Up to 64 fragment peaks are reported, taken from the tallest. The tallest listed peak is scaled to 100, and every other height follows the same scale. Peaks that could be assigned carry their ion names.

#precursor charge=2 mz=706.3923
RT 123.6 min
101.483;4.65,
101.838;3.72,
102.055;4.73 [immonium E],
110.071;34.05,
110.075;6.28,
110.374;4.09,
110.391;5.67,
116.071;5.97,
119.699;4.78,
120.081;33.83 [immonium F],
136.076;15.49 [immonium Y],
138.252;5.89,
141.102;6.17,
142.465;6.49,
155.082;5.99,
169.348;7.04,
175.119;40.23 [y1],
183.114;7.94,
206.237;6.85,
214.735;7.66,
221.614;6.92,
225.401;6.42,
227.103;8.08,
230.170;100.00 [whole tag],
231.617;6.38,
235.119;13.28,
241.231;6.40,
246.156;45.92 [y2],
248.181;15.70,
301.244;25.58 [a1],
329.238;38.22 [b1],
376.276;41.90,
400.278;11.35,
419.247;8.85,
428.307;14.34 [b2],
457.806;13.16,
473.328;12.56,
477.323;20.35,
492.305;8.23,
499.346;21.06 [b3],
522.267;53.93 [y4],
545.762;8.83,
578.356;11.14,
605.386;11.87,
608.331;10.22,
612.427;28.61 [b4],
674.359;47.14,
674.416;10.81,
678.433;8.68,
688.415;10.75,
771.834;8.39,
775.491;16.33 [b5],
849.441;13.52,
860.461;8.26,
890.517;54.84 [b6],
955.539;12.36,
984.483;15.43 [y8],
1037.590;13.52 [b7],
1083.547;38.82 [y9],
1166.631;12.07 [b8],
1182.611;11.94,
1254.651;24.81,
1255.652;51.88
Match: (tmt)-VVALYDFEAR
Confidence: 99%
Close rivals: none
Modified residues: a TMT 6/10/11-plex tag on the N-terminus | Chemical formula: C63[13C]4H103N14[15N]O18 | Calculated mass: 1410.7710 Da | Precursor error: -0.7 ppm | Explained intensity: 51% | Backbone bonds with an ion: 9 of 9 | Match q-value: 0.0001 | Protein match: Spectrin alpha, erythrocytic 1 (SPTA1, A0ABI7X200) | Residues: 1001-1010 | Observed mass: 1410.770 Da | Order taken from the database: none

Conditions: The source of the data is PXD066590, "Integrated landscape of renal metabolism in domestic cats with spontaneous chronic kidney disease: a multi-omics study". Derived from Felis catus. Conditions of this sample: material: kidney medulla. Proteins were subjected to digestion with trypsin. The mass spectrometer was Orbitrap Fusion Lumos.